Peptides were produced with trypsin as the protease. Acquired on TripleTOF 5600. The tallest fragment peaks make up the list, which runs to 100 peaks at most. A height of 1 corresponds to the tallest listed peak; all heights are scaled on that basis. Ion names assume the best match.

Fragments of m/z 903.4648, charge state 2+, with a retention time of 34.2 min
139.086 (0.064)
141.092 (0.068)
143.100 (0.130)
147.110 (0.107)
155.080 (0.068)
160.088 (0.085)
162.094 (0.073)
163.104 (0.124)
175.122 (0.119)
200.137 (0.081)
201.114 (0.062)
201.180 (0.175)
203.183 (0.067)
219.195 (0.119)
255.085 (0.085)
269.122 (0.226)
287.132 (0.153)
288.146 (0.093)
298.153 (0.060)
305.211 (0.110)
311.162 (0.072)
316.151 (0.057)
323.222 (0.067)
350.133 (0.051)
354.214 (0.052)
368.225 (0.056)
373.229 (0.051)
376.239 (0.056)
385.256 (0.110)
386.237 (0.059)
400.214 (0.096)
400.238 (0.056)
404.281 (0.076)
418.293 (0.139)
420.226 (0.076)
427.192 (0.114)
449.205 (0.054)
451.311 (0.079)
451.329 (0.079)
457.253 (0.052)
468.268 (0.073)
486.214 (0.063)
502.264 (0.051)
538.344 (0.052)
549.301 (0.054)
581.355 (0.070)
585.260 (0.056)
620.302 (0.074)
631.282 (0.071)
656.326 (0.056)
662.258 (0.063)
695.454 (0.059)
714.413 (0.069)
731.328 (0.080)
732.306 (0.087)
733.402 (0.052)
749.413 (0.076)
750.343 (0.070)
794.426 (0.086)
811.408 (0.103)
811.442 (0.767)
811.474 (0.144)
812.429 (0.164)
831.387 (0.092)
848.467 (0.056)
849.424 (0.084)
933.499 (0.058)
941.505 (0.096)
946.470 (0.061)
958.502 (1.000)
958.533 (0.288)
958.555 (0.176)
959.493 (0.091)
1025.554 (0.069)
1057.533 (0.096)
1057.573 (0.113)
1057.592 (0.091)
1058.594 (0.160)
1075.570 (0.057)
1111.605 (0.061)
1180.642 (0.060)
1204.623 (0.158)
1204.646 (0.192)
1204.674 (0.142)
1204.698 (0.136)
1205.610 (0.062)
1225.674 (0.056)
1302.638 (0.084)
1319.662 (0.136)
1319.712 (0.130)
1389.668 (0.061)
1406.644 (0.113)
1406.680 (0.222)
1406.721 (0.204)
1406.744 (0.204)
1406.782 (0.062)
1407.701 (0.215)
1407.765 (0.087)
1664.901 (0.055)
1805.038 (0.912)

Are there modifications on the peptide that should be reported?
Negative.

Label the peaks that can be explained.
958.50 y8 | 811.44 y7 | 269.12 b3-H2O | 1406.72 y12 | 1204.65 y10 | 287.13 b3 | 1319.66 y11 | 175.12 y1 | 427.19 internal PSNQ | 1057.57 y9 | 385.26 y3 | 400.21 b4 | 831.39 b8-NH3 | 732.31 b7-NH3 | 794.43 y7-NH3 | 1302.64 y11-NH3 | 731.33 b7-H2O | 155.08 b2-H2O | 1389.67 y12-NH3 | 316.15 internal ISD | 368.23 y3-NH3 | 585.26 b6-NH3 | 350.13 internal SDF

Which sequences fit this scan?
ATNISDFVFPSNQPLR
Confidence: 0.99

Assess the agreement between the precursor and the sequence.
A theoretical m/z of 903.4627 puts the error at +2.4 ppm.

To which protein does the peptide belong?
Tyrosinase copper-binding domain-containing protein (Ahy_B03g063277, A0A444ZWV1), residues 117 to 132; it is shared, with other genes numbering 1.

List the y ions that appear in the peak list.
y1, y3, y7, y8, y9, y10, y11 and y12.

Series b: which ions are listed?
b3 and b4.